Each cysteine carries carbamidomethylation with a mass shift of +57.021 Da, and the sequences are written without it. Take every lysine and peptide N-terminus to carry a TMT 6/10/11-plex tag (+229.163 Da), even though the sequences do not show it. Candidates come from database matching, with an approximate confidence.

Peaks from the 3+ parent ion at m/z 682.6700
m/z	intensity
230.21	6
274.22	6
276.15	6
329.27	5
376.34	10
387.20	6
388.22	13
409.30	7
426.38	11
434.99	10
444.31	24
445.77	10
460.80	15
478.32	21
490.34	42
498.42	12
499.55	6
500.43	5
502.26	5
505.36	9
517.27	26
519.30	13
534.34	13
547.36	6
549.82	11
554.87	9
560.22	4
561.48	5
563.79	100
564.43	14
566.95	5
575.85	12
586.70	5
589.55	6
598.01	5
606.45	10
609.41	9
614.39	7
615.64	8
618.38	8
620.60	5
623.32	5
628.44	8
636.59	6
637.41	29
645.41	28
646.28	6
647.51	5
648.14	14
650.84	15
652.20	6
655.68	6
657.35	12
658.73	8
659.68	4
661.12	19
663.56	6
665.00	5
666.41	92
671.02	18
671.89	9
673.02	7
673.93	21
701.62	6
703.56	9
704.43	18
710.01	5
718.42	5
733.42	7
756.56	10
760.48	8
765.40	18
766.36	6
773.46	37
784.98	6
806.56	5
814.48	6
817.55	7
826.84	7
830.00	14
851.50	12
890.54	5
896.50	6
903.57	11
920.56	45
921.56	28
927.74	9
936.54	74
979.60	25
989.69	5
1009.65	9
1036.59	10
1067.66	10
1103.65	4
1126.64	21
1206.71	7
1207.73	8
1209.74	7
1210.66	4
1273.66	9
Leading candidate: TFPEM[Oxidation]QFFQQENVR, probability 0.99
Mods: oxidation on M5
Precursor error: +0.1 ppm
Intensity explained: 48%
Bond coverage: 11 of 13
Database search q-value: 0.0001
Source protein: TBC1 domain family member 5 (TBC1D5, Q92609)
Position in protein: 170-183
Organism: Homo sapiens
Observed mass: 2044.988 Da
Matched peaks: y2 (274.22), y3 (388.22), y7^2 (460.80), b2 (478.32), b6^2 (490.34), y4 (517.27), y8^2 (534.34), a3 (547.36), b7-18^2 (554.87), b7^2 (563.79), b8^2 (637.41), y5 (645.41), y5+i (646.28), b4 (704.43), b10^2 (765.40), y6 (773.46), y12^2 (784.98), b11^2 (830.00), b5 (851.50), y7 (920.56), y7+i (921.56), b13-18^2 (927.74), b13^2 (936.54), b6 (979.60), y8 (1067.66), b7 (1126.64), b8 (1273.66)

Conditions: Sample species: Homo sapiens. Recorded for this sample: run type: fraction series; strain: Jurkat; material: cells; health: T-cell acute lymphoblastic leukemia cell line; time: 4 hours; tmt channels: vehicle (DMSO) x3, ALV1 1 µM, ALV2 1 µM; fraction: 17. Protein digestion was performed with trypsin. Fragment spectra were generated by CID and measured on Orbitrap Fusion Lumos. MS2 resolution: low (0.5 m/z tolerance).